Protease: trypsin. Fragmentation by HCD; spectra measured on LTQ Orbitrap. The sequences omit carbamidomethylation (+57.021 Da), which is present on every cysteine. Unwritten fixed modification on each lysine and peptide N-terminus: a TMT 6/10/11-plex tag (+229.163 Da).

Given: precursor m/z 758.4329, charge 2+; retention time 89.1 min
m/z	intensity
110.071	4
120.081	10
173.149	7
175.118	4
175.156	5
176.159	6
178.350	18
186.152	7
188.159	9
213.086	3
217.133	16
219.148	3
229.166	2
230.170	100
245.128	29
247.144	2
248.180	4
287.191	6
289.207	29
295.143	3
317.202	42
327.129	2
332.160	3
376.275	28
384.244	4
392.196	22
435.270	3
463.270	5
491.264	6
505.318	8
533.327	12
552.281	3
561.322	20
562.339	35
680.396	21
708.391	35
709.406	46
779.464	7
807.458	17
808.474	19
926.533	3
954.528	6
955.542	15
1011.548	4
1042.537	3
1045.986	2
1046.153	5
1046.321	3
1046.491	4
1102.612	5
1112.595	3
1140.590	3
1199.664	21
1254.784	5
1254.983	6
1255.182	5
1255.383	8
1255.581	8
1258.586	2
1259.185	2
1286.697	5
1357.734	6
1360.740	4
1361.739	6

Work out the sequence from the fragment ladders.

Charge 2+ and m/z 758.4329 put the neutral mass of the precursor at 1514.851 Da.

The y-ion series, read from the C-terminus, with a start of 19.018 (water plus a proton):
y1 376.275: +357.257 = K(+229.16)
y2 505.318: +129.043 = E
y3 562.339: +57.021 = G
y4 709.406: +147.067 = F
y5 808.474: +99.068 = V
y6 955.542: +147.068 = F
y7 1102.612: +147.070 = F
y8 1199.664: +97.052 = P
Going from the last y ion to the whole peptide (MH+): 316.19 = S with the terminal +229.16

Take a proton (1.007) as the start and read the b series from the N-terminus:
b1 317.202: +316.195 = S with the terminal +229.16
b3 561.322: +244.120 = maybe F + P, or L/I + M; order not shown
b4 708.391: +147.069 = F
b5 807.458: +99.067 = V
b6 954.528: +147.070 = F
b7 1011.548: +57.020 = G
b8 1140.590: +129.042 = E
Taking water and the last b ion from MH+ leaves 357.26 = K(+229.16)

The matched peptide is SPFFVFGEK, calculated mass 1514.854 Da.

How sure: very strong
Ion assignments: [(376.275, "y1"), (505.318, "y2"), (562.339, "y3"), (709.406, "y4"), (808.474, "y5"), (955.542, "y6"), (1102.612, "y7"), (1199.664, "y8"), (317.202, "b1"), (561.322, "b3"), (708.391, "b4"), (807.458, "b5"), (954.528, "b6"), (1011.548, "b7"), (1140.590, "b8"), (289.207, "a1"), (533.327, "a3"), (680.396, "a4"), (779.464, "a5"), (926.533, "a6"), (1112.595, "a8"), (217.133, "internal PF-CO"), (219.148, "internal FV-CO"), (245.128, "internal PF"), (247.144, "internal FV"), (295.143, "internal FF"), (392.196, "internal PFF"), (491.264, "internal PFFV"), (120.081, "imm(F)"), (230.170, "tag ion")]